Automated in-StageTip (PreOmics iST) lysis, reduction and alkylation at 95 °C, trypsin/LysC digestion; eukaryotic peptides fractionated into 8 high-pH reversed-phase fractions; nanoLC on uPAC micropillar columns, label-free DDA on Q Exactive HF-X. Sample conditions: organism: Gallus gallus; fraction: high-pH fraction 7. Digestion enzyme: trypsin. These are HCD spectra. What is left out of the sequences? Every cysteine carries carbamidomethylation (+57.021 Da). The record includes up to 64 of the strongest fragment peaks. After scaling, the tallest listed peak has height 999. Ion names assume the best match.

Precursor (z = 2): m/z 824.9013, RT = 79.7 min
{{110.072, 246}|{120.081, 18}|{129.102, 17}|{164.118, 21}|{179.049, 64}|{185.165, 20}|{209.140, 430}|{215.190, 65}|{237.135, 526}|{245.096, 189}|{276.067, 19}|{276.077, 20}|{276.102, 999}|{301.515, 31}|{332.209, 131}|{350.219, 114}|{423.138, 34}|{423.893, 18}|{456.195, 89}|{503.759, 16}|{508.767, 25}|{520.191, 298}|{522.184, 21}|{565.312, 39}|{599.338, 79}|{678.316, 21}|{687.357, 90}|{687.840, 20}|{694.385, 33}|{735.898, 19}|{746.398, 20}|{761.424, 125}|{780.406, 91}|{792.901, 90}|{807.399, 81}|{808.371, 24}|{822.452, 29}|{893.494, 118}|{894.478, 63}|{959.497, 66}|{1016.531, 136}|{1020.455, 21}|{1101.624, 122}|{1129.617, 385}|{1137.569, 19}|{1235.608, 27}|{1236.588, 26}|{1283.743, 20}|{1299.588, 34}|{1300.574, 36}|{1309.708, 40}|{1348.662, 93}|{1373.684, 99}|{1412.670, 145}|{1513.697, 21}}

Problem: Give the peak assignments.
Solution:
- y1, 179.049
- y2, 276.102
- y3, 423.138
- y4, 520.191
- y12, 1299.588
- y13, 1412.670
- b2, 237.135
- b3, 350.219
- b7, 694.385
- b8, 822.452
- b10, 1016.531
- b10^2, 508.767
- b11, 1129.617
- b11^2, 565.312
- b13^2, 687.357
- y4-CH4SO, 456.195
- b3-H2O, 332.209
- b13-CH4SO, 1309.708
- a2, 209.140
- a11, 1101.624
- prec-CH4SO^2, 792.901
- int PM[+15.9949], 245.096
- imm(H), 110.072

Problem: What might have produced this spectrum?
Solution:
- HVISTGVQHGIPM[+15.9949]PC (prob. 99%)

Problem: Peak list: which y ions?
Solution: y1, y2, y3, y4, y12 and y13.

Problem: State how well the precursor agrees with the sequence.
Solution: Error in ppm: +1.2 (calculated m/z 824.9003).

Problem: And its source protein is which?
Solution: 6-phosphogluconate dehydrogenase, decarboxylating (PGD, A0A8V0YZ27, Gallus gallus), residues 466 to 480 (shared; other genes: 1).